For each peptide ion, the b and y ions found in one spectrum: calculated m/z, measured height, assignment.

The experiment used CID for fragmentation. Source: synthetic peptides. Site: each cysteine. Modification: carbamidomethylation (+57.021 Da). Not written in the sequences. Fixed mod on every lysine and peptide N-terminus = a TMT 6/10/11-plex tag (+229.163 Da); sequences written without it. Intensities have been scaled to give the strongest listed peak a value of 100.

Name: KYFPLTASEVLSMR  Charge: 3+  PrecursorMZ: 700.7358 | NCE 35
(294.218 12) b1^2+;
(306.159 1) y2;
(367.697 1) y6^2+;
(375.749 31) b2^2+;
(393.191 7) y3;
(449.284 100) b3^2+;
(497.255 3) y9^2+;
(497.810 13) b4^2+;
(506.276 10) y4;
(554.352 59) b5^2+;
(587.428 16) b1;
(602.324 9) y11^2+;
(604.876 34) b6^2+;
(605.344 48) y5;
(640.394 34) b7^2+;
(675.858 7) y12^2+;
(683.910 30) b8^2+;
(734.387 19) y6;
(748.432 57) b9^2+;
(750.491 12) b2;
(757.390 3) y13^2+;
(797.966 41) b10^2+;
(821.419 35) y7;
(854.508 17) b11^2+;
(892.456 34) y8;
(897.560 28) b3;
(963.544 8) b13^2+;
(993.503 40) y9;
(994.613 20) b4;
(1106.587 10) y10;
(1107.697 7) b5;
(1203.640 57) y11;
(1208.744 2) b6;
(1279.781 1) b7;
(1350.709 4) y12;
(1513.772 5) y13

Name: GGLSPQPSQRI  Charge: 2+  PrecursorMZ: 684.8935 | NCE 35
(287.192 7) b1;
(288.203 3) y2;
(344.213 16) b2;
(364.706 2) y6^2+;
(416.262 2) y3;
(456.749 1) y8^2+;
(457.297 32) b3;
(503.294 2) y4;
(544.329 65) b4;
(600.346 32) y5;
(619.346 31) b10^2+;
(641.382 2) b5;
(728.405 2) y6;
(769.441 100) b6;
(825.458 50) y7;
(866.493 1) b7;
(912.490 31) y8;
(953.525 9) b8;
(1025.574 5) y9;
(1081.584 8) b9;
(1082.595 13) y10

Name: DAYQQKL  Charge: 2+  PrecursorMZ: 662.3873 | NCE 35
(345.197 52) b1;
(416.234 25) b2;
(489.360 27) y2;
(490.292 3) y6^2+;
(579.298 33) b3;
(596.840 100) b6^2+;
(617.418 26) y3;
(707.356 27) b4;
(745.477 30) y4;
(835.415 23) b5;
(908.540 41) y5;
(979.577 75) y6

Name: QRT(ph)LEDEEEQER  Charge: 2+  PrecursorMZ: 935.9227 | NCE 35
(358.229 4) b1;
(432.220 13) y3;
(514.330 7) b2;
(532.212 5) y8^2+;
(561.263 16) y4;
(690.305 19) y5;
(720.316 1) b9^2+;
(757.312 1) y11^2+;
(784.346 4) b10^2+;
(808.428 7) b4;
(819.348 100) y6;
(848.867 9) b11^2+;
(1052.498 79) b6;
(1063.417 7) y8;
(1176.501 19) y9;
(1181.540 6) b7;
(1310.583 8) b8;
(1357.516 3) y10;
(1439.625 8) b9;
(1513.617 3) y11;
(1567.684 2) b10;
(1696.726 8) b11